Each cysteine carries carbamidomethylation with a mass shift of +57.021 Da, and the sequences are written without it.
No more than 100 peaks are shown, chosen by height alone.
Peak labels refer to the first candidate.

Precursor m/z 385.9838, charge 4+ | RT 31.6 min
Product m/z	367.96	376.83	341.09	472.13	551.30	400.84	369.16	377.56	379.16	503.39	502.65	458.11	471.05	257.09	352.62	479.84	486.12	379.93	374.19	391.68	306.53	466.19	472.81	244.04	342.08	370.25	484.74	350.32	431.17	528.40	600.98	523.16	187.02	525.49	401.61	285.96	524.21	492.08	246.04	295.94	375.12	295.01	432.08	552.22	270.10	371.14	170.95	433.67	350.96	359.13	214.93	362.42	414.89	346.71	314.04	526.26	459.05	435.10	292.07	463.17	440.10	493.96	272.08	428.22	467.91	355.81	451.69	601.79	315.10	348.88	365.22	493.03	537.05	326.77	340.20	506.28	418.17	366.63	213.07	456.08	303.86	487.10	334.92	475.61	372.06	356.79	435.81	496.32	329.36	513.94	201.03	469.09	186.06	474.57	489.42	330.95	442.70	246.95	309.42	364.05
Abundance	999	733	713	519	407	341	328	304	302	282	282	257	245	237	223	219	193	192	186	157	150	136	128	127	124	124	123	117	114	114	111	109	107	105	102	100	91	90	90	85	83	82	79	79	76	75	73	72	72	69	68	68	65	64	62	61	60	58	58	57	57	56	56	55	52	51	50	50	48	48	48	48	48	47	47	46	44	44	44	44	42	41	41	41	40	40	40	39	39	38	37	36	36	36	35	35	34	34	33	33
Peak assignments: y2 at 244.04 | y3 at 341.09 | y4 at 440.10 | y8++ at 431.17 | y9++ at 479.84 | y10++ at 528.40 | b4 at 486.12 | b9++ at 502.65 | b10++ at 551.30 | b10+++ at 367.96 | b11++ at 600.98 | b11+++ at 400.84 | b4 isotope at 487.10
Best match: KEEVPPPKVPVPPK
P(correct): 0.90
Other contenders: -
Mass error: +2.4 ppm | Neutral mass: 1539.906 Da

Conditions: The proteins had been digested by trypsin. The fragmentation method was CID. Expect fragment mass errors of up to 0.5 m/z.